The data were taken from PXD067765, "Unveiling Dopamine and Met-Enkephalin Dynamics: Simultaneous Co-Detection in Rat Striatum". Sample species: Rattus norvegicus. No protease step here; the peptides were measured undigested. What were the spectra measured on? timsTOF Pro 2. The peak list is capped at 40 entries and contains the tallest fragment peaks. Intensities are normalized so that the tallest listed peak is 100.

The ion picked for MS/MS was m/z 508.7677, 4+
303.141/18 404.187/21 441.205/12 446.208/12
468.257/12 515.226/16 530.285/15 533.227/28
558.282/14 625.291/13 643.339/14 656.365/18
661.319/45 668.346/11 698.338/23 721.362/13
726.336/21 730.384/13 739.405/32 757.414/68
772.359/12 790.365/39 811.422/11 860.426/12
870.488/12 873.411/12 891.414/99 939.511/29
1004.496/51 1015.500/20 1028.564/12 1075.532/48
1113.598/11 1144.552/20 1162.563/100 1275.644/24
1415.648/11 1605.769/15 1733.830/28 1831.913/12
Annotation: {"303.141": "y2+", "404.187": "y3+", "446.208": "y7++", "515.226": "y4-H2O+", "533.227": "y4+", "656.365": "b7+", "661.319": "y5+", "739.405": "b8-H2O+", "757.414": "b8+", "772.359": "y6-H2O+", "790.365": "y6+", "870.488": "b9+", "873.411": "y7-H2O+", "891.414": "y7+", "939.511": "b10-H2O+", "1004.496": "y8+", "1028.564": "b11+", "1075.532": "y9+", "1144.552": "y10-H2O+", "1162.563": "y10+", "1275.644": "y11+", "1605.769": "y15+", "1733.830": "y16+"}
Suggested sequence: AKVKGDGTISAITEKETHF, 0.99
Modified residues: none; Chemical formula: C89H146N24O30; Error: -10.8 ppm; Intensity explained: 76%; Cleavages seen: 13 of 18; Protein: Sodium- and chloride-dependent GABA transporter 3 (Slc6a11, P31647); Position in protein: 609-627; Observed mass: 2031.042 Da; Residues whose order the peaks leave open: A1-V3, G5-G7, H18-F19